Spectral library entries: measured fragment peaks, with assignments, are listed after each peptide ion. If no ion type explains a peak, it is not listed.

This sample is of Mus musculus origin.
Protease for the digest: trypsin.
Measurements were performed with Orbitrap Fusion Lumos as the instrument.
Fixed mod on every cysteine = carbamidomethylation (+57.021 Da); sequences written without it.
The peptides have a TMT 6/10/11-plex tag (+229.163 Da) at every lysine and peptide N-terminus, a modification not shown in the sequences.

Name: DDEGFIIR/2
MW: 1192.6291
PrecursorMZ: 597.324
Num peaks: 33
120.08 315 F immonium
157.11 25 y1-H2O
158.09 169 y1-NH3
175.12 924 y1
187.07 33 int EG
199.18 66 int II-CO
227.18 65 int II
230.17 305 tag ion
245.08 34 int DE
271.18 154 y2-NH3
288.20 110 y2
302.10 78 int DEG
318.18 42 int GFI
334.14 71 int EGF
345.20 139 b1
384.26 45 y3-NH3
401.29 43 y3
447.22 27 int EGFI
449.17 55 int DEGF
460.22 331 b2
548.36 43 y4
561.27 52 a3
588.32 51 precursor-H2O^2
589.27 85 b3
605.38 267 y5
646.29 639 b4
716.41 43 y6-H2O
734.42 434 y6
765.36 523 a5
793.36 999 b5
849.45 308 y7
878.45 107 a6
906.44 300 b6
Est. probability: 99%

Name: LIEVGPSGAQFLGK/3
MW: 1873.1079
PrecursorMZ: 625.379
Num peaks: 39
120.08 237 F immonium
155.08 28 int GP
157.10 35 int VG
167.08 93 int PS-H2O
185.09 30 int PS
200.10 41 int AQ
224.10 212 int GPS-H2O
230.17 281 tag ion
242.11 82 int GPS
248.14 36 int QF-CO
257.13 22 int GAQ
276.13 25 int QF
299.14 21 int GPSG
313.15 31 int PSGA
315.26 71 a1
343.26 198 b1
376.28 168 y1
428.34 34 a2
433.30 999 y2
441.21 31 int PSGAQ
456.34 191 b2
546.38 483 y3
557.39 65 a3
585.38 598 b3
656.46 62 a4
666.44 77 b4-H2O
684.45 410 b4
693.45 261 y4
723.46 135 b5-H2O
741.47 559 b5
804.48 52 y5-NH3
821.51 44 y5
897.56 25 a7
925.56 64 b7
964.57 26 b8-H2O
982.58 105 b8
1025.62 38 a9
1053.62 92 b9
1181.67 42 b10
Est. probability: 99%

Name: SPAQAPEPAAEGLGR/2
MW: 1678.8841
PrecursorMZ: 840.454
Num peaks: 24
158.09 110 y1-NH3
175.12 240 y1
187.07 63 int EG
215.11 60 y2-NH3
230.17 999 tag ion
240.13 143 int PAA
289.21 289 a1
297.16 125 int PAQ
317.20 470 b1
324.16 75 int PEP
369.18 111 int EPAA
395.19 101 int APEP
402.25 311 y4
457.30 112 a3
485.29 147 b3
585.36 94 a4
613.35 384 b4
656.39 123 a5
684.39 232 b5
770.42 576 y8
910.48 150 b7
996.51 405 y10
1067.54 186 y11
1363.69 194 y14
Est. probability: 99%

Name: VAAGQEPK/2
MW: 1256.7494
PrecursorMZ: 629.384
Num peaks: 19
186.09 25 int GQ
230.17 999 tag ion
301.24 220 a1
329.24 305 b1
372.28 41 a2
376.28 181 y1
400.28 233 b2
443.32 32 a3
471.31 139 b3
473.33 666 y2
528.34 93 b4
584.36 41 y3-H2O
602.37 65 y3
656.39 174 b5
757.44 74 a6
785.44 266 b6
787.45 109 y5
858.49 86 y6
929.53 142 y7
Est. probability: 99%

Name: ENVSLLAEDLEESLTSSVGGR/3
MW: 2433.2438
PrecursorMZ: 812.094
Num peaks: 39
158.09 62 y1-NH3
173.09 51 int AE-CO
173.13 57 int SL-CO
175.12 143 y1
201.09 112 int AE
201.12 147 int SL
215.14 65 int LT
229.12 78 int DL
230.17 181 tag ion
243.13 54 int LE
245.08 64 int ED
272.13 103 y3-NH3
289.16 227 y3
316.11 184 int AED
340.15 48 int EDL-H2O
358.16 61 int EDL
359.21 108 b1
371.21 60 y4-NH3
388.23 87 y4
429.20 60 int LAED
473.26 229 b2
475.26 134 y5
544.33 167 a3
562.30 198 y6
572.32 263 b3
641.35 331 b4-H2O
659.36 565 b4
663.34 351 y7
739.85 49 y14^2
744.45 66 a5
754.43 91 b5-H2O
772.44 999 b5
776.43 121 y8
863.46 297 y9
885.53 357 b6
956.56 220 b7
992.50 237 y10
1121.55 140 y11
1200.63 211 b9
Est. probability: 99%

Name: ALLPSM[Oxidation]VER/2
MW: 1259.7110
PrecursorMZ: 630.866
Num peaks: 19
158.09 37 y1-NH3
175.12 305 y1
230.17 999 tag ion
273.21 112 a1
287.14 28 y2-NH3
301.21 176 b1
386.30 71 a2
403.23 34 y3
414.29 261 b2
499.38 67 a3
527.38 333 b3
598.86 740 precursor-CH4SO^2
621.86 28 precursor-H2O^2
670.35 145 y6-CH4SO
693.45 52 b5-H2O
711.46 83 b5
783.44 72 y7-CH4SO
794.50 75 b6-CH4SO
896.52 90 y8-CH4SO
Est. probability: 99%